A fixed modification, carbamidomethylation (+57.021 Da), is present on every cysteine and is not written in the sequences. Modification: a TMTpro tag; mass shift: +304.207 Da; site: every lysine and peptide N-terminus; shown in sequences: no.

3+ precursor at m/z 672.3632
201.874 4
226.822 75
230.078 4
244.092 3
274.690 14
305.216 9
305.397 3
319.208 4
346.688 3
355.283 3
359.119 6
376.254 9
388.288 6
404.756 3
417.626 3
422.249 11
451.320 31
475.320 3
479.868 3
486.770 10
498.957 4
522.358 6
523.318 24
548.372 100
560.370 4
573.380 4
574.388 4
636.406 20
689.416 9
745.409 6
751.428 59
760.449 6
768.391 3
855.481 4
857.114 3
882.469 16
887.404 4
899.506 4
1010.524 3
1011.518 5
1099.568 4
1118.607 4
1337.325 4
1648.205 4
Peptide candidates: {"AFLDMQDDNLPK": 0.99}
Modifications: only the fixed ones; Formula: C77[13C]14H145N17[15N]4O27S; Mass error: -0.6 ppm; Share of listed intensity explained: 58%; Precursor neutral mass: 2014.068 Da
Fragment assignments: {"int. DN": 230.078, "int. QD": 244.092, "y2++": 274.690, "cleaved tag": 305.216, "int. QDD": 359.119, "b1+": 376.254, "y1+": 451.320, "b2+": 523.318, "y2+": 548.372, "b3+": 636.406, "b4+": 751.428, "b5+": 882.469, "b6+": 1010.524}

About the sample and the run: Digested with trypsin. Spectra from Orbitrap Fusion Lumos.